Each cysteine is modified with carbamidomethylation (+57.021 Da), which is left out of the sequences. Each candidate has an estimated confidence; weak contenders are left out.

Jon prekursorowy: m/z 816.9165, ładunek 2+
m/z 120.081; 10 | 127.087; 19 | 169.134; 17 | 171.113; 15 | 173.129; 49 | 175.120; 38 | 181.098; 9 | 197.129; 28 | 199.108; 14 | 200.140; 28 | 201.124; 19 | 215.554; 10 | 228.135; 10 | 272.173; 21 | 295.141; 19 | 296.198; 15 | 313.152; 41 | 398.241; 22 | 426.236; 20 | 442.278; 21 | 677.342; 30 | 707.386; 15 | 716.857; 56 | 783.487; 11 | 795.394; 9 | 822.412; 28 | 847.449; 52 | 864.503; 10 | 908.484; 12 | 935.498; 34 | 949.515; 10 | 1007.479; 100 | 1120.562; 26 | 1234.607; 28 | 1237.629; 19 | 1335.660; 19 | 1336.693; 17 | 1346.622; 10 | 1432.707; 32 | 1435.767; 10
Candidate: TVPTNICGICSGVVR
Confidence: firm, 99%
Molecular formula: C67H117N21O22S2 | Calculated mass: 1631.8123 Da | Precursor error: +3.7 ppm | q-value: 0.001 | Source protein: Glutamyl-tRNA(Gln) amidotransferase subunit A (gatA, Q6LX43) | Protein's organism: Methanococcus maripaludis | Specificity: one end was not made by the enzyme
Peak annotations:
169.13 VP-CO internal
171.11 GI internal
173.13 a2
175.12 y1
181.10 PT-H2O internal
197.13 VP internal
199.11 PT internal
200.14 NI-CO internal
201.12 b2
228.14 NI internal
295.14 PTN-H2O internal
313.15 PTN internal
426.24 PTNI internal
677.34 y6
716.86 y13^2+
847.45 y8
1007.48 y9
1120.56 y10
1234.61 y11
1335.66 y12
1432.71 y13

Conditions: Material from Methanococcus maripaludis was analysed. Experimental condition: strain: JJ (DSM 2067); genome: CP026606; material: cells; medium: McSe medium. Digestion enzyme: trypsin. Spectra were acquired by HCD fragmentation; the instrument was Q Exactive.